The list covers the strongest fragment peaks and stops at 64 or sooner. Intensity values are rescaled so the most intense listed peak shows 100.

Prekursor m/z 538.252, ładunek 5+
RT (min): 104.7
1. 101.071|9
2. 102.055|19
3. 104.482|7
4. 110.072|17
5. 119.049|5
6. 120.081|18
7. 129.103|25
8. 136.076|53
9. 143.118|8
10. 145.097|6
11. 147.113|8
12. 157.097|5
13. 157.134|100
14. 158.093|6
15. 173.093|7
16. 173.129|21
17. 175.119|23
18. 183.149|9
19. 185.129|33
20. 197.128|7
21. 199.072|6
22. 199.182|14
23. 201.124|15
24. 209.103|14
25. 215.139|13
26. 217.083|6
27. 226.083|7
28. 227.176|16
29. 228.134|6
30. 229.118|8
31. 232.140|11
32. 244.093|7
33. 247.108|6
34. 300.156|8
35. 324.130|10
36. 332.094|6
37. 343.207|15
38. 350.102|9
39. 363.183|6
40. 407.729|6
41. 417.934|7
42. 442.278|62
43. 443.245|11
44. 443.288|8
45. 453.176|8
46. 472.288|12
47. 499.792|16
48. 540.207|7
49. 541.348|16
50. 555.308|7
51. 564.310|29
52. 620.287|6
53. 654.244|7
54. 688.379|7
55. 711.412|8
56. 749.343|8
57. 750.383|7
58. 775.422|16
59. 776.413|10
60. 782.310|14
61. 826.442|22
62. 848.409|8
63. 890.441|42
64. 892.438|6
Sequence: AHDESNQYNEGDTVEIAEGRPISR - near certain, 99%
Modified residues: none; Elemental formula: C110H171N35O44; Monoisotopic mass: 2686.2219 Da; Explained intensity: 32%; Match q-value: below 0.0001; Protein match: Small ribosomal subunit protein uS17 (rpsQ, Q7WRB6)
Peak identities:
101.071 Imm-Q
102.055 Imm-E
110.072 Imm-H
136.076 Imm-Y
158.093 y1-17
175.119 y1
209.103 b2
228.134 y4-17(2+)
324.130 b3
343.207 y6(2+)
407.729 y7(2+)
443.245 y8(2+)
453.176 b4
472.288 y4
499.792 y9(2+)
540.207 b5
555.308 y10-18(2+)
564.310 y10(2+)
654.244 b6
750.383 y14(2+)
782.310 b7
Looks chimeric with: AIDSM[Oxidation]VPIGR/2 at m/z 537.78, with b2 185.129, y2 232.140, b3 300.156, y4 442.278, y5 541.348, y6 688.379, y8 890.441

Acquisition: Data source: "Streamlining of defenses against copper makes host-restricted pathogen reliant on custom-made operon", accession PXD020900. The sample is from Bordetella bronchiseptica. The sample: material: cells; medium: Stainer-Scholte medium. The proteins underwent trypsin digestion. Acquired on Q Exactive.